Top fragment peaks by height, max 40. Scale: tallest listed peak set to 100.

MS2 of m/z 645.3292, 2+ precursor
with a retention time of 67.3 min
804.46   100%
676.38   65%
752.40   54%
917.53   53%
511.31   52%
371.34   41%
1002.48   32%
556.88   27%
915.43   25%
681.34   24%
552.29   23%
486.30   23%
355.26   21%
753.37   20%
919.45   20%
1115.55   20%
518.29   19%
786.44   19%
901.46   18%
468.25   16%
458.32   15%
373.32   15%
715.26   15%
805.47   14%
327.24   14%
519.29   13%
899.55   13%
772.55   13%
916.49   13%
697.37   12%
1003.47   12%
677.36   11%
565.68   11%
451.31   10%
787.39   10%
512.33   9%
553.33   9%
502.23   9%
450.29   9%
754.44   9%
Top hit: GDSIIQTGM(+15.99)PVR
P(correct): 99%
Runners-up: none
Modifications: oxidation on M9
Elemental formula: C53H92N16O19S
Monoisotopic mass: 1288.6445 Da
Precursor mass error: -0.5 ppm
Explained intensity: 58%
Protein match: UDP-N-acetylglucosamine--N-acetylmuramyl-(pentapeptide) pyrophosphoryl-undecaprenol N-acetylglucosamine transferase (murG, Q6MIG1)
Organism: Bdellovibrio bacteriovorus
Order not fixed by the main ion series: G1-I4, P10-V11
Assignments: 355.26 [b4-H2O], 371.34 [y3], 373.32 [b4], 458.32 [a5], 468.25 [b5-H2O], 486.30 [b5], 518.29 [y4], 676.38 [y6], 677.36 [y6 isotope], 697.37 [b7-H2O], 715.26 [b7], 772.55 [b8], 786.44 [y7-H2O], 804.46 [y7], 805.47 [y7 isotope], 899.55 [y8-H2O], 901.46 [b9-H2O], 917.53 [y8], 919.45 [b9], 1115.55 [b11]

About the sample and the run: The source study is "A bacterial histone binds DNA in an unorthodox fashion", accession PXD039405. Sample details: organism: Bdellovibrio bacteriovorus; material: cells; extract: sucrose gradient top fraction (soluble cytosolic proteins); method: LTQ Orbitrap Velos, CID, 120 min stepped gradient. Proteins were digested with trypsin. Tandem mass spectra were obtained by CID. The fragment scans are low resolution (about ±0.5 m/z).